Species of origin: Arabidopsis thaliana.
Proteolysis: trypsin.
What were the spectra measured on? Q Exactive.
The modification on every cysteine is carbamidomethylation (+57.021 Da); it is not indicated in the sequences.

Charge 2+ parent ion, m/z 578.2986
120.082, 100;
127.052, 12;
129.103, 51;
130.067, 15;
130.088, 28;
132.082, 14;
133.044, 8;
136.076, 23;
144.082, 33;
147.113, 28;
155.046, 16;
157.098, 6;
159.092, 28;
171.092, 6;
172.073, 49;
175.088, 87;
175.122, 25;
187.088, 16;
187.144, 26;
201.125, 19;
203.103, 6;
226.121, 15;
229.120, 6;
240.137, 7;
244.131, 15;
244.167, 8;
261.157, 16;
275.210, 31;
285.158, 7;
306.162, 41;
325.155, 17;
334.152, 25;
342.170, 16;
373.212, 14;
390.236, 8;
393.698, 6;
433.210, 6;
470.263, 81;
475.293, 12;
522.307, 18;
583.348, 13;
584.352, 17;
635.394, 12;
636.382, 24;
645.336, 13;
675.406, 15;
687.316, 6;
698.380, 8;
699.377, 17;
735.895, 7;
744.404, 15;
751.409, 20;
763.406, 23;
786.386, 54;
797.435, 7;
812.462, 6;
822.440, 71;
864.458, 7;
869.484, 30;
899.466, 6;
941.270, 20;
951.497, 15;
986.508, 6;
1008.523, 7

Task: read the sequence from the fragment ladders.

The neutral mass is 1154.583 Da for the 2+ precursor at m/z 578.2986.

y series read C-terminus first; origin at water plus a proton (19.018):
y1 147.113: +128.095 = K
y2 275.210: +128.097 = K
y3 390.236: +115.026 = D
y5 636.382: +246.146 = tentatively F + V, order unknown
y6 751.409: +115.027 = D
y7 822.440: +71.031 = A
y8 1008.523: +186.083 = W
From: last y ion; to: whole peptide (MH+); difference: 147.07 = F

Combined: FWAD(246.146 Da)DKK. These steps give only the mass of each gap.

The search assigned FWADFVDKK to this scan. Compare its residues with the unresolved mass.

246.146 = FV (calculated 246.137)
Whole peptide: calculated 1154.576 Da, measured 1154.583.

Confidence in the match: very strong
What each peak is: 147.113 = y1; 275.210 = y2; 390.236 = y3; 636.382 = y5; 751.409 = y6; 822.440 = y7; 1008.523 = y8; 334.152 = b2; 129.103 = y1-H2O; 130.088 = y1-NH3; 373.212 = y3-NH3; 306.162 = a2; 433.210 = internal ADFV; 120.082 = imm(F); 159.092 = imm(W)